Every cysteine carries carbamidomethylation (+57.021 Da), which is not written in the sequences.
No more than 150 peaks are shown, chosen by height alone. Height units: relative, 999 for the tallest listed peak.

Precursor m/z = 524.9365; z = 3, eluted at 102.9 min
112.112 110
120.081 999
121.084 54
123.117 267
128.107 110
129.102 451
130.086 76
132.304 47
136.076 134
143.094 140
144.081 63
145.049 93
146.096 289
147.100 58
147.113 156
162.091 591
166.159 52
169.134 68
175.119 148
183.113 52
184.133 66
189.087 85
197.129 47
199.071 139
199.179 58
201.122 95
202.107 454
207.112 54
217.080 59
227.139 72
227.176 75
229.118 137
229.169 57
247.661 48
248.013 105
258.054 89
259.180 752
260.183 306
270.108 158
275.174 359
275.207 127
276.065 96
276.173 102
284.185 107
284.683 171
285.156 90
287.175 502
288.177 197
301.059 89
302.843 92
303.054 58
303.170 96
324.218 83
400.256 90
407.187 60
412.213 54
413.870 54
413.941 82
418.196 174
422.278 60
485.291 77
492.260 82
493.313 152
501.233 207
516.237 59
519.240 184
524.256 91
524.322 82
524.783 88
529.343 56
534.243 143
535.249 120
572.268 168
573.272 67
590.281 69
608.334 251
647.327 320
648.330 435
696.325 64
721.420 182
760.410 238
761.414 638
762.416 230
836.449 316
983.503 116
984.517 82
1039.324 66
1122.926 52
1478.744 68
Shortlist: {"(ac)-FLDTAFDLDAFKK": 0.90}
Modified residues: acetylation on the N-terminus
Molecular formula: C75H109N15O22
Theoretical neutral mass: 1571.7872 Da
Backbone bonds with an ion: 11 of 12
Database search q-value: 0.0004
Protein match: 2-oxoglutarate dehydrogenase complex component E1 (Ogdh, Q60597)
Position in protein: 1009-1021
Organism: Mus musculus
Precursor neutral mass: 1571.788 Da
Order not shown by the fragments: F1-L2
Peak identities:
- 120.081: immonium F
- 162.091: a1+
- 129.102: y1-H2O+
- 275.174: a2+
- 836.449: y7+
- 608.334: y5+
- 501.233: b4-H2O+
- 519.240: b4+
- 721.420: y6+
- 418.196: b3+
- 572.268: b5-H2O+
- 147.113: y1+
- 493.313: y4+
- 275.207: y2+
- 983.503: y8+
- 303.170: b2+
- 285.156: b2-H2O+
- 492.260: y8++
- 130.086: y1-NH3+
- 590.281: b5+
- 573.272: b5-H2O+ isotope
- 422.278: y3+
- 121.084: immonium F isotope

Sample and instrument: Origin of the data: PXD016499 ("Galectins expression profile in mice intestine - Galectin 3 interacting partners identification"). Sample origin: Mus musculus. Sample details: strain: C57BL/6; material: jejunum enterocytes. The peptides come from proteins digested with trypsin. Fragmentation was done with HCD.